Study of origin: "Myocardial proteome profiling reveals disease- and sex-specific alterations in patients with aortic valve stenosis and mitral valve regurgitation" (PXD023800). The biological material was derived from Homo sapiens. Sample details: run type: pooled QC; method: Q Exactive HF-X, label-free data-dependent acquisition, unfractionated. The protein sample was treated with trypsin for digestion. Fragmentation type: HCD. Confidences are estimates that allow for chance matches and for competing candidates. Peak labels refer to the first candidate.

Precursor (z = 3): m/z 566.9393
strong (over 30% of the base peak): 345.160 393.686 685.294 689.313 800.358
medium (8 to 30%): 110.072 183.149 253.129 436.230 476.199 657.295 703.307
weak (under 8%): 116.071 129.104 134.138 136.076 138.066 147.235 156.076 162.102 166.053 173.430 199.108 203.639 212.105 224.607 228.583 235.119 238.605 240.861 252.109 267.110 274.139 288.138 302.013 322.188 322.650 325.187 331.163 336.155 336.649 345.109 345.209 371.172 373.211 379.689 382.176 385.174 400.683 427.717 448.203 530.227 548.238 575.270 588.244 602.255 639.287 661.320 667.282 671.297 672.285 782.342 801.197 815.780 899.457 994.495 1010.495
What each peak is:
* 116.071 = y1 +P
* 253.129 = y2 +H
* 382.176 = y3 +E
* 602.255 = y5 +GY
* 703.307 = y6 +T
* 800.358 = y7 +P
* 400.683 = y7++
* 1010.495 = y9 +PL
* 252.109 = b2 +HN
* 476.199 = b4 +SH
* 238.605 = b4++
* 575.270 = b5 +V
* 288.138 = b5++
* 689.313 = b6 +N
* 345.160 = b6++
* 393.686 = b7++ +P
* 899.457 = b8 +L
* 235.119 = y2-H2O
* 685.294 = y6-H2O
* 782.342 = y7-H2O
* 671.297 = b6-H2O
* 672.285 = b6-NH3
* 336.155 = b6-H2O++
* 336.649 = b6-NH3++
* 385.174 = b7-NH3++
* 448.203 = a4
* 661.320 = a6
* 199.108 = internal-PT
* 212.105 = internal-NP
* 267.110 = internal-EH
* 325.187 = internal-NPL
* 548.238 = internal-PTGYE
* 110.072 = imm(H)
* 136.076 = imm(Y)
Likeliest peptide: HNSHVNPLPTGYEHP
Est. probability: 99%
Precursor error: +3.0 ppm
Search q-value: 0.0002
Protein match: Cytochrome c oxidase subunit 6A2, mitochondrial (COX6A2, Q02221)
Location: 83-97
Species: Homo sapiens
Peptide ends: one end was not made by the enzyme